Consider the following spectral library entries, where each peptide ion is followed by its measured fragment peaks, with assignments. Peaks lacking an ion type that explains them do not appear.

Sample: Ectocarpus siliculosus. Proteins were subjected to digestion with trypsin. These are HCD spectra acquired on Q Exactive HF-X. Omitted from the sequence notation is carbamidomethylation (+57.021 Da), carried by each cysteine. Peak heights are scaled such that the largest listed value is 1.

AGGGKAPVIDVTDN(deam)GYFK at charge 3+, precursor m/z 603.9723
- (638.362 m/z, 1.00) (b8)
- (845.367 m/z, 0.80) (y7)
- (866.473 m/z, 0.59) (b10)
- (629.293 m/z, 0.51) (y5)
- (744.319 m/z, 0.43) (y6)
- (442.241 m/z, 0.41) (b6)
- (1059.463 m/z, 0.35) (y9)
- (514.266 m/z, 0.35) (y4)
- (129.102 m/z, 0.28) (y1-H2O)
- (187.108 m/z, 0.23) (int. DV-CO)
- (229.119 m/z, 0.21) (int. ID)
- (294.182 m/z, 0.21) (y2)
- (136.076 m/z, 0.19) (imm. Y)
- (371.204 m/z, 0.18) (b5)
- (270.150 m/z, 0.18) (b7 2+)
- (944.432 m/z, 0.18) (y8)
- (147.113 m/z, 0.16) (y1)
- (751.449 m/z, 0.16) (b9)
- (129.066 m/z, 0.12) (b2)
- (433.739 m/z, 0.12) (b10 2+)
- (425.237 m/z, 0.12) (int. PVID)
- (424.232 m/z, 0.11) (b6-H2O)
- (457.244 m/z, 0.10) (y3)
- (201.123 m/z, 0.09) (int. VT)
- (610.365 m/z, 0.08) (a8)
- (130.086 m/z, 0.07) (y1-NH3)
- (539.288 m/z, 0.06) (b7)
- (1041.448 m/z, 0.06) (y9-H2O)
- (336.117 m/z, 0.06) (int. N(deam)GY)
- (215.103 m/z, 0.06) (int. DV)
- (314.183 m/z, 0.05) (int. GGKA)
- (620.354 m/z, 0.05) (b8-H2O)
- (183.113 m/z, 0.05) (int. VT-H2O)
Confidence: 99%

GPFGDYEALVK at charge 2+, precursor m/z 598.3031
- (155.082 m/z, 1.00) (b2)
- (127.087 m/z, 0.85) (a2)
- (86.097 m/z, 0.79) (imm. L/I)
- (120.081 m/z, 0.71) (imm. F)
- (129.103 m/z, 0.57) (y1-H2O)
- (894.458 m/z, 0.36) (y8)
- (1041.527 m/z, 0.33) (y9)
- (84.082 m/z, 0.32) (imm. K-NH3)
- (136.076 m/z, 0.31) (imm. Y)
- (147.113 m/z, 0.30) (y1)
- (102.055 m/z, 0.21) (imm. E)
- (130.087 m/z, 0.17) (y1-NH3)
- (84.045 m/z, 0.15) (imm. E-H2O)
- (722.409 m/z, 0.13) (y6)
- (569.793 m/z, 0.12) (y10 2+)
- (246.181 m/z, 0.12) (y2)
- (430.302 m/z, 0.12) (y4)
- (837.435 m/z, 0.09) (y7)
- (359.266 m/z, 0.09) (y3)
- (302.150 m/z, 0.09) (b3)
Confidence: 99%

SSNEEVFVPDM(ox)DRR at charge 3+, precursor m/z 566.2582
- (526.253 m/z, 1.00) (y8 2+)
- (175.119 m/z, 0.87) (y1)
- (575.787 m/z, 0.81) (y9 2+)
- (331.219 m/z, 0.76) (y2)
- (640.310 m/z, 0.72) (y10 2+)
- (543.789 m/z, 0.69) (y9-CH4SO 2+)
- (120.081 m/z, 0.66) (imm. F)
- (494.254 m/z, 0.66) (y8-CH4SO 2+)
- (147.077 m/z, 0.65) (a2)
- (403.184 m/z, 0.52) (y6 2+)
- (608.310 m/z, 0.47) (y10-CH4SO 2+)
- (729.851 m/z, 0.43) (y12-CH4SO 2+)
- (175.072 m/z, 0.40) (b2)
- (672.830 m/z, 0.38) (y11-CH4SO 2+)
- (371.187 m/z, 0.38) (y6-CH4SO 2+)
- (704.830 m/z, 0.37) (y11 2+)
- (761.853 m/z, 0.34) (y12 2+)
- (452.717 m/z, 0.33) (y7 2+)
- (788.338 m/z, 0.23) (y6-NH3)
- (157.061 m/z, 0.20) (b2-H2O)
- (373.137 m/z, 0.19) (int. NEE)
- (475.151 m/z, 0.19) (int. PDM(ox)D)
- (297.146 m/z, 0.17) (y4 2+)
Confidence: 99%

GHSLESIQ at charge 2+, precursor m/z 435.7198
- (147.077 m/z, 1.00) (y1)
- (130.050 m/z, 0.60) (y1-NH3)
- (86.097 m/z, 0.52) (imm. L/I)
- (195.088 m/z, 0.15) (b2)
- (84.045 m/z, 0.12) (imm. E-H2O)
- (593.268 m/z, 0.12) (b6-H2O)
- (282.121 m/z, 0.11) (b3)
- (611.279 m/z, 0.08) (b6)
- (101.072 m/z, 0.08) (imm. Q)
- (102.056 m/z, 0.07) (imm. E)
- (110.072 m/z, 0.06) (imm. H)
- (377.195 m/z, 0.06) (b4-H2O)
- (524.248 m/z, 0.06) (b5)
- (395.203 m/z, 0.05) (b4)
Confidence: 98%